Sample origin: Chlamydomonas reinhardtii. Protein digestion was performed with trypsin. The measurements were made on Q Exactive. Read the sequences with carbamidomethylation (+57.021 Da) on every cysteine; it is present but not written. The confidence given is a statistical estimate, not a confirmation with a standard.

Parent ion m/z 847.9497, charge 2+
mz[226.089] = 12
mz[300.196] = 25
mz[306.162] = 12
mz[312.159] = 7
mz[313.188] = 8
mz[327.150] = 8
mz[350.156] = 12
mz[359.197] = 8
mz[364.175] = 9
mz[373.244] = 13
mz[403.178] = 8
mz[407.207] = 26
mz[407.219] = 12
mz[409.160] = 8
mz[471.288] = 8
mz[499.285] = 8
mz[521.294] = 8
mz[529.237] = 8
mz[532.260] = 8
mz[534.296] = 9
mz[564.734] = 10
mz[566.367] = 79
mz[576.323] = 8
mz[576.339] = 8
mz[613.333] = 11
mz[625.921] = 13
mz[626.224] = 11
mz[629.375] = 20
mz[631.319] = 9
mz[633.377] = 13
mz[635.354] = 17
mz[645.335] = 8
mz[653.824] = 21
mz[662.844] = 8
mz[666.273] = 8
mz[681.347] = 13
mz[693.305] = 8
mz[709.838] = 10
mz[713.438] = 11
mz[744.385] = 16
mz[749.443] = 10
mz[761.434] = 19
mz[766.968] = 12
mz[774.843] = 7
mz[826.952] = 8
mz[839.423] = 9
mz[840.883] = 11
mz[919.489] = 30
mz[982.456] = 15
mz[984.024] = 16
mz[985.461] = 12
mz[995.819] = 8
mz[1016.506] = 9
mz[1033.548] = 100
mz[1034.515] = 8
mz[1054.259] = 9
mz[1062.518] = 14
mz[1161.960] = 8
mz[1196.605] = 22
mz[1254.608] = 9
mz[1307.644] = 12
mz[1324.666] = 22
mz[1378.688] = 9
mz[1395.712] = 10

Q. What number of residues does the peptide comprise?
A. It has 15 residues.

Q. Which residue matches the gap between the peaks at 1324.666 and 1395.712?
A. Observed 71.046, residue mass 71.037, matched to alanine (A).

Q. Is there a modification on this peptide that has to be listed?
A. No, there is none to report.

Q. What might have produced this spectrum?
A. SVIAQYNASQLITMR (very high, 99%)

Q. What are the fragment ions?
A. 1033.548 [y9], 919.489 [y8], 407.207 [y3], 300.196 [b3], 1196.605 [y10], 1324.666 [y11], 653.824 [y11-H2O(2+)], 761.434 [y6], 1062.518 [b10], 633.377 [y5], 306.162 [y2], 1307.644 [y11-NH3], 1395.712 [y12], 1378.688 [y12-NH3], 839.423 [p-NH3(2+)], 1016.506 [y9-NH3], 645.335 [b6-NH3], 499.285 [b5], 662.844 [y11(2+)], 313.188 [int(IAQ)]

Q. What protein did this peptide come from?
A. Prohibitin (CHLRE_02g088000v5, A8I8V6), residues 139 to 153.

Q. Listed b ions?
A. b3, b5 and b10.